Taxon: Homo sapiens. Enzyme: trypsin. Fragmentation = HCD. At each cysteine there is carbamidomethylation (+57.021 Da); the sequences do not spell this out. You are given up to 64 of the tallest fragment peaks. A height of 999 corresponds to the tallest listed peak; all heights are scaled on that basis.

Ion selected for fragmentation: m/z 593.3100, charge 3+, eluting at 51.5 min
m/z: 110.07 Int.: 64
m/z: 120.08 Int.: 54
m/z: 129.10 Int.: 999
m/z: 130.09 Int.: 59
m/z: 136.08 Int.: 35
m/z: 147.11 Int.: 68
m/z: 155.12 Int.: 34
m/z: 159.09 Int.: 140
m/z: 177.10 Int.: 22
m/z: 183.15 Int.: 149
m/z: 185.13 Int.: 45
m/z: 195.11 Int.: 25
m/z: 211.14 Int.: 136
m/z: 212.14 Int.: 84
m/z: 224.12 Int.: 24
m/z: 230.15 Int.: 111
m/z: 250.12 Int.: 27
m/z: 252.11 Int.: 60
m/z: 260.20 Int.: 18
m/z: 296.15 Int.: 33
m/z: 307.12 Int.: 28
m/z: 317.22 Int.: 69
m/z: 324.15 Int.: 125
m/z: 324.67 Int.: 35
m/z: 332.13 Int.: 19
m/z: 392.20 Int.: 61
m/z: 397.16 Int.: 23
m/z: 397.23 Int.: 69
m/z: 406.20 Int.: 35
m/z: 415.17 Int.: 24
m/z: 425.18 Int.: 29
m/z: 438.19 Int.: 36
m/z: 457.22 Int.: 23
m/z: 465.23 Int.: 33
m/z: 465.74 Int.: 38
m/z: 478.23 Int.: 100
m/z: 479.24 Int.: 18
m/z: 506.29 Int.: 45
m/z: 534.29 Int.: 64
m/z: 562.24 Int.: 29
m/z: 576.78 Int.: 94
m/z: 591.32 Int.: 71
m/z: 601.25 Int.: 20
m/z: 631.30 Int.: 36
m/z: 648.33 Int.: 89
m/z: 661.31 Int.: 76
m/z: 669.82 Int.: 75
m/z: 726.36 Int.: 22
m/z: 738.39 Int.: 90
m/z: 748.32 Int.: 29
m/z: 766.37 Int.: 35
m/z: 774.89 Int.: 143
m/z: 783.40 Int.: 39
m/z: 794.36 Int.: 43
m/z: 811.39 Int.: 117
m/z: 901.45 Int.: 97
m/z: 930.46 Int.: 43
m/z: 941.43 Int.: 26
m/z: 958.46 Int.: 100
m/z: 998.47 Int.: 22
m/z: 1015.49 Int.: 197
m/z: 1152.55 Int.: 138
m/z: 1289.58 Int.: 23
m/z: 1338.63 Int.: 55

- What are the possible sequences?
  TKPLWHN[Deamidated]YFLCGLK (prob. 0.99)

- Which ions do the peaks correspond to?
  147.11 -> y1; 260.20 -> y2; 317.22 -> y3; 1015.49 -> y8; 1152.55 -> y9; 576.78 -> y9^2+; 1338.63 -> y10; 669.82 -> y10^2+; 726.36 -> y11^2+; 774.89 -> y12^2+; 230.15 -> b2; 129.10 -> y1-H2O; 130.09 -> y1-NH3; 998.47 -> y8-NH3; 661.31 -> y10-NH3^2+; 766.37 -> y12-NH3^2+; 212.14 -> b2-H2O; 397.23 -> int(PLW); 534.29 -> int(PLWH); 110.07 -> imm H; 120.08 -> imm F; 136.08 -> imm Y; 159.09 -> imm W

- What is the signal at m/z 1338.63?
  The peak at m/z 1338.63 is the ion y10, which here means the last 10 residues (WHNYFLCGLK), charge 1+.

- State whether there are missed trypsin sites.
  Missed sites: 0.